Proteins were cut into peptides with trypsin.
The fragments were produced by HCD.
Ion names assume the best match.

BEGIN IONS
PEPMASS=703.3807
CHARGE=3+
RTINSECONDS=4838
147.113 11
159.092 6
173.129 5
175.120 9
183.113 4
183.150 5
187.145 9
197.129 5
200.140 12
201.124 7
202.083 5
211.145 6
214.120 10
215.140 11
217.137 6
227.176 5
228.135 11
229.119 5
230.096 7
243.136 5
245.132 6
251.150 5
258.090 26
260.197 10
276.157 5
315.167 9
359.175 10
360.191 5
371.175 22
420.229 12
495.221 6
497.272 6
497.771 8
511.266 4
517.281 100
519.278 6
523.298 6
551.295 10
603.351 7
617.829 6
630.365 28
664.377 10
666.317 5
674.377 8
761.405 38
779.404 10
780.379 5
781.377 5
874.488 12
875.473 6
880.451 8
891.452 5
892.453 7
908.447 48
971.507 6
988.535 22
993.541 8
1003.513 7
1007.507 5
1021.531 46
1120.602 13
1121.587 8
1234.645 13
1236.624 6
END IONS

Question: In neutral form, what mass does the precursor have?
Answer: First m/z − 1.00728, then × 3: 2107.120 Da.

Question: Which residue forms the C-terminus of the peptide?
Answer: K = lysine.

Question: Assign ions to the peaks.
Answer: y(1) +K (147.11) | y(2) +L (260.20) | y(3) +C(+57.02) (420.23) | y(4) +P (517.28) | y(5) +L (630.37) | y(6) +M (761.41) | y(7) +L (874.49) | y(8) +N (988.54) | b(2) +LT (215.14) | b(5) +QAH (551.30) | b(6) +L (664.38) | b(7) +D (779.40) | b(8) +E (908.45) | b(9) +L (1021.53) | b(9) 2+ (511.27) | b(10) +V (1120.60) | b(11) +N (1234.65) | b(11) 2+ (617.83) | y(8)-NH3 (971.51) | b(2)-H2O (197.13) | b(9)-H2O (1003.51) | a(2) (187.15) | a(5) (523.30) | a(8) (880.45) | a(9) (993.54) | LP-CO internal (183.15) | NL-CO internal (200.14) | LD-CO internal (201.12) | LP internal (211.15) | VN internal (214.12) | LM-CO internal (217.14) | NL internal (228.14) | LD internal (229.12) | PC(+57.02)-CO internal (230.10) | EL internal (243.14) | LM internal (245.13) | HL internal (251.15) | PC(+57.02) internal (258.09) | NLM internal (359.18) | LPC(+57.02) internal (371.18) | HLDE internal (495.22)

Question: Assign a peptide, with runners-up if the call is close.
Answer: LTQAHLDELVNLMLPC(+57.02)LK
Match probability: 0.99

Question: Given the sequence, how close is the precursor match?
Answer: The calculated m/z is 703.3796, so the error is +1.6 ppm.